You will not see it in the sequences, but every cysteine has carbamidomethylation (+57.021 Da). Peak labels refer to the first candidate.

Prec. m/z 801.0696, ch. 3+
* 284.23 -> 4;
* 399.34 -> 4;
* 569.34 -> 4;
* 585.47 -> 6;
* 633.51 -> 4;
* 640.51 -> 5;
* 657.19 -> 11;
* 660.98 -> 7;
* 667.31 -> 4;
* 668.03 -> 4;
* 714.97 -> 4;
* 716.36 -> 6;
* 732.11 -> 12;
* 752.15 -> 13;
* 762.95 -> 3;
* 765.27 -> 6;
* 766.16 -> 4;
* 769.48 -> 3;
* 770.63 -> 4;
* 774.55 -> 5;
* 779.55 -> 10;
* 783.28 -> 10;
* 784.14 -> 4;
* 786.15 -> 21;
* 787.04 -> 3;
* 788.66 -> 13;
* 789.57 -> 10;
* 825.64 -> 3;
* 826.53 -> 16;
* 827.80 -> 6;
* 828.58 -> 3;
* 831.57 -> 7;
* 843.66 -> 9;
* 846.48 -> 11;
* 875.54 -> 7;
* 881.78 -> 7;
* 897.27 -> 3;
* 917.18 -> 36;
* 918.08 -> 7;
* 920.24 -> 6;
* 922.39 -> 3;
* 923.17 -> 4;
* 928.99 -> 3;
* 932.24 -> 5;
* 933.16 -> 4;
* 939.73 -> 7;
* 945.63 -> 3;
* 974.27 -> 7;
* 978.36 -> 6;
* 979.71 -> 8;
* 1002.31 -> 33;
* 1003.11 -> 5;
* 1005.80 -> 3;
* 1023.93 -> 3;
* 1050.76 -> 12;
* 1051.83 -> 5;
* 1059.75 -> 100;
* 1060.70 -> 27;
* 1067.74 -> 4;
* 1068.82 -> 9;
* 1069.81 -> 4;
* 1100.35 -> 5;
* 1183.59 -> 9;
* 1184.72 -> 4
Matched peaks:
* 284.23 = b2
* 399.34 = b3
* 569.34 = b5
* 640.51 = y6
* 660.98 = y12^2
* 716.36 = b6
* 732.11 = b12^2
* 752.15 = y20^3
* 769.48 = y7
* 779.55 = b13-H2O^2
* 786.15 = y14^2
* 788.66 = b13^2
* 826.53 = y8
* 831.57 = b7
* 843.66 = y15^2
* 917.18 = y16^2
* 932.24 = b16^2
* 939.73 = y9
* 979.71 = b17-H2O^2
* 1002.31 = y18^2
* 1050.76 = y19-H2O^2 or y10-H2O
* 1059.75 = y19^2
* 1067.74 = b19^2
* 1068.82 = y10
* 1069.81 = y10+i
* 1183.59 = y11
* 1184.72 = y11+i
Match: FK[Label:13C(6)15N(2)]DGIFDYSHDELGETIASIK[Label:13C(6)15N(2)]
Match probability: 99%
PTMs: a heavy SILAC label on K2 and a heavy SILAC label on K21
Molecular formula: C96[13C]12H161N21[15N]4O36
Precursor neutral mass: 2400.187 Da
Order taken from the database: G4-I5, Y8-S9, I17-S19, I20-K21

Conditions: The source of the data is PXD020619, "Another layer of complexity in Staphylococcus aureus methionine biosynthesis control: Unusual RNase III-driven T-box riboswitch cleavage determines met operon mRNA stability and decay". The sample originates from Staphylococcus aureus subsp. aureus str. Newman. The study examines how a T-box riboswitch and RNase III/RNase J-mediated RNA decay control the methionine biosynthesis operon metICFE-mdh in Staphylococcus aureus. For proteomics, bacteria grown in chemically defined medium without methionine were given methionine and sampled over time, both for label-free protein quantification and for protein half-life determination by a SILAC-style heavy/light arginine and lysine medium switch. Digested with trypsin. Acquired with CID fragmentation. Fragments were measured at unit resolution, so match them within 0.5 m/z.